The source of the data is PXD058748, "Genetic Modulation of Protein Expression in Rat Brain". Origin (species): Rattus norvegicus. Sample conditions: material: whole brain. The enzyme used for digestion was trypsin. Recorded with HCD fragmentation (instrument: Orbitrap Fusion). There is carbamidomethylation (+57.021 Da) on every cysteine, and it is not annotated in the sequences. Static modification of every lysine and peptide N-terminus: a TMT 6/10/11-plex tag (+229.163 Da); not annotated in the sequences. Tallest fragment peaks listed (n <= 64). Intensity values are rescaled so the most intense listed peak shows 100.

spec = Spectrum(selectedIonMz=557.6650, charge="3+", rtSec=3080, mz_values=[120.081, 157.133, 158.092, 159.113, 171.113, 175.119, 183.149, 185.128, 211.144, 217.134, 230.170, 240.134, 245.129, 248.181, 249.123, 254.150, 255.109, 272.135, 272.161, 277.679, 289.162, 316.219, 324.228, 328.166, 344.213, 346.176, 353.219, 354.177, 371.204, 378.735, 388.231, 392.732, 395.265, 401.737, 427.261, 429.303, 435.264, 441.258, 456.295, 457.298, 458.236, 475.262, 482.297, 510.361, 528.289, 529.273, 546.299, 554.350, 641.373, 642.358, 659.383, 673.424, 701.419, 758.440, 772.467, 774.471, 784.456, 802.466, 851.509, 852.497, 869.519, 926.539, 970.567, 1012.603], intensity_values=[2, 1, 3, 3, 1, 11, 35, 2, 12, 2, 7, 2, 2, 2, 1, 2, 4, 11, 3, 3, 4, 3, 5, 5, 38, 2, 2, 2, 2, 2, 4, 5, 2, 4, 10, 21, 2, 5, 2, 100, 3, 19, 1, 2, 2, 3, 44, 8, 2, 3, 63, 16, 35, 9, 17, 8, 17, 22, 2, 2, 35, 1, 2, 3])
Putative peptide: NLPFTPILASVNR
Reliability: 99%
Modifications: only the fixed ones
Molecular formula: C74[13C]4H128N19[15N]O20
Share of listed intensity explained: 91%
Cleavages seen: 12 of 12
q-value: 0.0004
Protein: Choline transporter-like protein 1 (Slc44a1, Q8VII6)
Residues: 421-433
Organism: Rattus norvegicus
Peaks accounted for:
120.081: immonium F
157.133: internal-LA-CO
158.092: y1-NH3
175.119: y1
183.149: internal-LP-CO
185.128: internal-LA
211.144: internal-LP
217.134: internal-PF-CO
230.170: intact tag
245.129: internal-PF
249.123: internal-FT
254.150: internal-LAS-H2O
272.135: y2-NH3
272.161: internal-LAS
289.162: y2
316.219: a1
324.228: internal-PIL
328.166: internal-PFT-H2O
344.213: b1
346.176: internal-PFT
371.204: y3-NH3
388.231: y3
395.265: internal-PILA
429.303: a2
435.264: y8 2+
457.298: b2
458.236: y4-NH3
475.262: y4
482.297: internal-PILAS
528.289: y5-H2O
529.273: y5-NH3
546.299: y5
554.350: b3
641.373: y6-H2O
642.358: y6-NH3
659.383: y6
673.424: a4
701.419: b4
772.467: y7
774.471: a5
784.456: b5-H2O
802.466: b5
851.509: y8-H2O
852.497: y8-NH3
869.519: y8
970.567: y9
1012.603: b7